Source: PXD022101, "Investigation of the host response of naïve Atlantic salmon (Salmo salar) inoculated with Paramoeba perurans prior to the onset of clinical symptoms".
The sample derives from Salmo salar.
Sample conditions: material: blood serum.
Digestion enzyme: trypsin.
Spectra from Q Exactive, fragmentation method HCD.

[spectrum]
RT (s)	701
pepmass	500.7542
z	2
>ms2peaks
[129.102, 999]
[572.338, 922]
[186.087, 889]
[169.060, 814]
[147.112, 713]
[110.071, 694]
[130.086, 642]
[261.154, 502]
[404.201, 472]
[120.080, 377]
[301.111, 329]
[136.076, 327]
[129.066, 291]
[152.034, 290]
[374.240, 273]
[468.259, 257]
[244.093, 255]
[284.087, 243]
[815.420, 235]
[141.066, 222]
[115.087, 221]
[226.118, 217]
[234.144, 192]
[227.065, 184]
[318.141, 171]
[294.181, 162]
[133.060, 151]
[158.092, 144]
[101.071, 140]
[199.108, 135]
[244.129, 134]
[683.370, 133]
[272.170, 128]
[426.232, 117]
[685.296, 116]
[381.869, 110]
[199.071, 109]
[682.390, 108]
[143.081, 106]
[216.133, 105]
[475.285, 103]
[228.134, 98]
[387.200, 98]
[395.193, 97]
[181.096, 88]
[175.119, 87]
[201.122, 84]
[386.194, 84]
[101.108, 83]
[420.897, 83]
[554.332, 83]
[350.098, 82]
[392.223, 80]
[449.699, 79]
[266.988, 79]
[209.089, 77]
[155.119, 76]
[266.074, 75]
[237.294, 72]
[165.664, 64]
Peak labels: immonium Q = 101.07 | immonium K = 101.11 | y_1-H2O = 129.10 | y_1-NH3 = 130.09 | y_1 = 147.11 | a_2 = 158.09 | b_2-NH3 = 169.06 | internal PT-H2O = 181.10 | b_2 = 186.09 | internal PT = 199.11 | internal QP = 226.12 | internal LN = 228.13 | internal QD = 244.09 | y_2-NH3 = 244.13 | y_2 = 261.15 | b_3-NH3 = 284.09 | b_3 = 301.11 | y_3 = 374.24 | internal PTLN = 426.23 | y_4 = 475.29 | y_5-H2O = 554.33 | y_5 = 572.34 | y_6-H2O = 682.39 | y_6-NH3 = 683.37 | y_7 = 815.42
Putative peptide: GQDQPTLNK 0.99
Chemical formula: C41H69N13O16 | Backbone bonds with an ion: 7 of 8 | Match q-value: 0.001